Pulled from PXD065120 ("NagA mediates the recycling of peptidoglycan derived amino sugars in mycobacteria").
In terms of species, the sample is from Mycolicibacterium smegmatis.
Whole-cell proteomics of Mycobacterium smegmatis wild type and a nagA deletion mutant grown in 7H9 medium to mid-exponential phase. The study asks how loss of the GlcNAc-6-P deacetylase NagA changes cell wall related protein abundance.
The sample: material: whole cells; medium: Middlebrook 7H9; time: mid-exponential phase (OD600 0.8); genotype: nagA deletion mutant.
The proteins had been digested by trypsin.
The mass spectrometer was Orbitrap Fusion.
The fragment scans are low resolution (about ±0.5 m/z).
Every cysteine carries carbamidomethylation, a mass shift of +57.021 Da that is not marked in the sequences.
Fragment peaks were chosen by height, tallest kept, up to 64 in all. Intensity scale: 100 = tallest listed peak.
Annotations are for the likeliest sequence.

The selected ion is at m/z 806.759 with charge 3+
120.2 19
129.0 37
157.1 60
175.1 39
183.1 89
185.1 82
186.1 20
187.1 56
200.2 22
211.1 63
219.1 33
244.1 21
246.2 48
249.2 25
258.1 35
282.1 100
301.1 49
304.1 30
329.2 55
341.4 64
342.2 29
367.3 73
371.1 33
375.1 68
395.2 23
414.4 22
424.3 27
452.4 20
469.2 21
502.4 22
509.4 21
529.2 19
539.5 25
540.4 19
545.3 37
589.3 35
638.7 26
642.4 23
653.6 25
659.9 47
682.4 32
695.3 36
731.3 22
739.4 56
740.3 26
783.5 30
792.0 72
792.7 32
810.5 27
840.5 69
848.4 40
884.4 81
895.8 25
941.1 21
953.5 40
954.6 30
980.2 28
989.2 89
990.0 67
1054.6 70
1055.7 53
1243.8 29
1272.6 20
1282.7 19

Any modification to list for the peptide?
No reportable modification.

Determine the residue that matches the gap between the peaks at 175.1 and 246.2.
Taking the difference yields 71.1, in agreement with alanine (A), residue mass 71.0.

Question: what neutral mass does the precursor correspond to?
Evaluating 3 × (m/z − 1.00728) gives 2417.255 Da.

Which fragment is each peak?
- y1 +R, 175.1
- y2 +A, 246.2
- y3 +E, 375.1
- y5 +AV, 545.3
- y6 +H, 682.4
- y7 +G, 739.4
- y9 +LT, 953.5
- y10 +T, 1054.6
- y12 +DI, 1282.7
- y14^3 +QD, 509.4
- y15^2 +G, 792.0
- y16^2 +I, 848.4
- y17^2 +A, 884.4
- y19^2 +PL, 989.2
- y19^3, 659.9
- b2 +IA, 185.1
- y19-H2O^2, 980.2
- b5-H2O, 424.3
- a2 or y1-H2O, 157.1
- y8 or b17^2, 840.5
- y7 iso1, 740.3
- y9 iso1, 954.6
- y10 iso1, 1055.7

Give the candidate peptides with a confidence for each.
1. IAAGEPLAIGQDDITLTGHAVEAR [99%]

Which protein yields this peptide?
biotin carboxylase (MSMEG_4716, A0R1D8), residues 323 to 346 (shared; other genes: 1).